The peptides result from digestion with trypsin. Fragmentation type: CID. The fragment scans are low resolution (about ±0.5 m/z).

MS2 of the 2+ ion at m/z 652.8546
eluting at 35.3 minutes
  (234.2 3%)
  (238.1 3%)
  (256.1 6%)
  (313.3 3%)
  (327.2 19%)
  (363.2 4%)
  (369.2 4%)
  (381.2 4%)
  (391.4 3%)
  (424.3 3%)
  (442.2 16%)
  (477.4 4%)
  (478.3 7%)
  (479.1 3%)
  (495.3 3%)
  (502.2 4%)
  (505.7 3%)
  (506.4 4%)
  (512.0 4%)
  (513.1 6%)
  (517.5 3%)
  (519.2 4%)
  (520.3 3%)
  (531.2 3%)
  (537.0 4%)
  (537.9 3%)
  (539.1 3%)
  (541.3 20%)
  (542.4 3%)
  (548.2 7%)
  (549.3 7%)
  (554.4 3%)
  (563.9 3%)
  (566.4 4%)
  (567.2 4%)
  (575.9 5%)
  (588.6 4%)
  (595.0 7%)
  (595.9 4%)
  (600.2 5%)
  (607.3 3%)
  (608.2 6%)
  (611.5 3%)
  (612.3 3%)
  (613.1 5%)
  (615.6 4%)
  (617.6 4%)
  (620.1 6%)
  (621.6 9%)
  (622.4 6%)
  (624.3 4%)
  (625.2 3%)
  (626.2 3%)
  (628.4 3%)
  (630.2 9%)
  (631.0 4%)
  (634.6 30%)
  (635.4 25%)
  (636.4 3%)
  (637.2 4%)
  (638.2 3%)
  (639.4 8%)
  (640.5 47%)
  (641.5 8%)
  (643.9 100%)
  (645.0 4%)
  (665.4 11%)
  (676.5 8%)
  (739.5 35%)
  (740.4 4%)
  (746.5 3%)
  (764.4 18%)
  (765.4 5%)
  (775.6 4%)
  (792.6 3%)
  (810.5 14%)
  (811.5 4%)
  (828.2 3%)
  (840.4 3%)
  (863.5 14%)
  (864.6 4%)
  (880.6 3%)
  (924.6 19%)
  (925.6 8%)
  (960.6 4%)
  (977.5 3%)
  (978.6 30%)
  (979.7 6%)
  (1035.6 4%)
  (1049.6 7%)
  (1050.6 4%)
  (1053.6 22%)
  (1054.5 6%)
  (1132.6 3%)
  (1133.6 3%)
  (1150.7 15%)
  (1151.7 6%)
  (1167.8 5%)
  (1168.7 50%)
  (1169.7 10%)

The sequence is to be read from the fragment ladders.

The precursor's neutral mass is 1303.695 Da, given m/z 652.8546 and charge 2+.

The y ions, taken from the C-terminus, build up from water plus a proton (19.018):
y(n) 256.1: +237.1 = an open gap
y(n) 327.2: +71.1 = A
y(n) 442.2: +115.0 = D
y(n) 541.3: +99.1 = V
y(n) 640.5: +99.2 = V
y(n) 739.5: +99.0 = V
y(n) 810.5: +71.0 = A
y(n) 924.6: +114.1 = N
y(n) 1053.6: +129.0 = E
y(n) 1168.7: +115.1 = D
Gap between the last y ion and the whole peptide (MH+): 136.0 = an open gap

b-ion ladder, read starting at the N-terminus, from a single proton (1.007):
b(n) 381.2: +380.2 = an open gap
b(n) 495.3: +114.1 = N
b(n) 566.4: +71.1 = A
b(n) 665.4: +99.0 = V
b(n) 764.4: +99.0 = V
b(n) 863.5: +99.1 = V
b(n) 978.6: +115.1 = D
b(n) 1049.6: +71.0 = A
b(n) 1150.7: +101.1 = T
Final b -> MH+ less water: 136.0 = an open gap

So far the sequence reads <136.0>DENAVVVDAT<136.0>, with masses in place of the unread parts.

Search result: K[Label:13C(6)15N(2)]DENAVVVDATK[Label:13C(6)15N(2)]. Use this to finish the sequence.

The gap of 136.0 is K[Label:13C(6)15N(2)], calculated 136.109.
The gap of 136.0 is K[Label:13C(6)15N(2)], calculated 136.109.
The peptide's calculated mass is 1303.695 Da.

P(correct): 99%
Ion assignments: 256.1 (y2 +TK[Label:13C(6)15N(2)]) | 327.2 (y3 +A) | 442.2 (y4 +D) | 541.3 (y5 +V) | 640.5 (y6 +V) | 739.5 (y7 +V) | 810.5 (y8 +A) | 924.6 (y9 +N) | 1053.6 (y10 +E) | 1168.7 (y11 +D) | 381.2 (b3 +K[Label:13C(6)15N(2)]DE) | 495.3 (b4 +N) | 566.4 (b5 +A) | 665.4 (b6 +V) | 764.4 (b7 +V) | 863.5 (b8 +V) | 978.6 (b9 +D) | 1049.6 (b10 +A) | 1150.7 (b11 +T) | 424.3 (y4-H2O) | 792.6 (y8-H2O) | 1035.6 (y10-H2O) | 234.2 (b2-H2O) | 363.2 (b3-H2O) | 478.3 (b4-NH3) | 548.2 (b5-H2O) | 549.3 (b5-NH3) | 746.5 (b7-H2O) | 1132.6 (b11-H2O) | 643.9 (parent-H2O^2) | 542.4 (y5 M+1) | 641.5 (y6 M+1) | 740.4 (y7 M+1) | 765.4 (b7 M+1) | 811.5 (y8 M+1) | 864.6 (b8 M+1) | 925.6 (y9 M+1) | 979.7 (b9 M+1) | 1050.6 (b10 M+1) | 1054.5 (y10 M+1) | 1151.7 (b11 M+1) | 1169.7 (y11 M+1)